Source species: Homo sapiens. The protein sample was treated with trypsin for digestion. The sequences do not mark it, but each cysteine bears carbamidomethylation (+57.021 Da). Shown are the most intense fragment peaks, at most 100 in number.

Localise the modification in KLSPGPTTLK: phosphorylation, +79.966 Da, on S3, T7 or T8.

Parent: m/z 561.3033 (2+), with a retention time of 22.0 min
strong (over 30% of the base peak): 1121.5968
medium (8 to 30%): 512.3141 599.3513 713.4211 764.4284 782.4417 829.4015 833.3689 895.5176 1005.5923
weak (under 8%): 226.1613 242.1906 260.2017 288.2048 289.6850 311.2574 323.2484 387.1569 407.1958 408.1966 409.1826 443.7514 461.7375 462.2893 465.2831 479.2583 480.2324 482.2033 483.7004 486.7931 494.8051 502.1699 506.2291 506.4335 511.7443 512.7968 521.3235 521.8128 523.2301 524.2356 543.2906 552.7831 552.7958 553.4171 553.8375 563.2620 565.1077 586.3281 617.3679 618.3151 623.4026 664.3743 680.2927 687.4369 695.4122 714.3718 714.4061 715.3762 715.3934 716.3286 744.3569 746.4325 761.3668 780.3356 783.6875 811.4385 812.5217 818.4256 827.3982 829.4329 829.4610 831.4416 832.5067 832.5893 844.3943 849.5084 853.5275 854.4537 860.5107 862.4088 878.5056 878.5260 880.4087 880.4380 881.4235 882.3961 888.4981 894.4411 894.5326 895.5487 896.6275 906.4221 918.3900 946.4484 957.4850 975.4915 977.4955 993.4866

The site is S3, that is, KLS[Phospho]PGPTTLK. There is a fit between b3 at 409.1826, b4 at 506.2291 and y7 at 713.4211 and S3, and none between b3 at 409.1826, b4 at 506.2291 and y7 at 713.4211 and T7. Take b3 at 409.1826, b4 at 506.2291 and y7 at 713.4211: this evidence fits S3 and not T8.

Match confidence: 99%
Peaks accounted for: {"b2": 242.1906, "y2": 260.2017, "b3": 409.1826, "y4": 462.2893, "b5-H3PO4": 465.2831, "b4": 506.2291, "p-H3PO4++": 512.3141, "p-NH3++": 552.7831, "b5": 563.2620, "y6-NH3": 599.3513, "y7-H2O": 695.4122, "y7": 713.4211, "b7": 761.3668, "b8-H3PO4": 764.4284, "y8-H3PO4": 782.4417, "b8-H2O": 844.3943, "b8": 862.4088, "y8": 880.4087, "y9-H3PO4": 895.5176, "b9-H2O": 957.4850, "b9": 975.4915, "y9": 993.4866, "p": 1121.5968}